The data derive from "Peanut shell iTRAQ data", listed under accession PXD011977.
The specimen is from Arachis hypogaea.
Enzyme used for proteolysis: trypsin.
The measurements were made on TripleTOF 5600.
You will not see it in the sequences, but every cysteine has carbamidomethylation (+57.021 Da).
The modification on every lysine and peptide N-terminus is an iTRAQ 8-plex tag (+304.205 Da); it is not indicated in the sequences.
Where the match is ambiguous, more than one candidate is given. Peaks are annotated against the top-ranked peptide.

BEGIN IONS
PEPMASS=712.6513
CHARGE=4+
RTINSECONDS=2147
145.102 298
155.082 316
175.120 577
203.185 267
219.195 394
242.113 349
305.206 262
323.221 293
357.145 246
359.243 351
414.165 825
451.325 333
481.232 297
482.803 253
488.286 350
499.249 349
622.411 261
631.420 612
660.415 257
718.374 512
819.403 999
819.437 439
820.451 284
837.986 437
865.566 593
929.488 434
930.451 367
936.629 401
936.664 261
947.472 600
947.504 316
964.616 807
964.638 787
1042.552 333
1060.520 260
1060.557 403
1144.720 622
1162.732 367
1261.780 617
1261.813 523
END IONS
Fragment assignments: y1 +R (175.12); y3 +AI (359.24); y4 +E (488.29); y6 +TE (718.37); y8 +QT (947.47); y9 +L (1060.56); b3 +KAG (865.57); b4 +V (964.64); b6 +PT (1162.73); b7 +V (1261.81); b7++ (631.42); b12++ (837.99); y8-NH3 (930.45); y9-H2O (1042.55); b6-H2O (1144.72); b7-H2O++ (622.41); int PG (155.08); int PGS (242.11); int PGSDG (414.17)
First choice: KAGVPTVPGSDGLLQTTEEAIR (0.99)
PTMs: only the fixed ones
Error: -7.1 ppm
Share of listed intensity explained: 53%
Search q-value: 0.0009
Observed mass: 2846.576 Da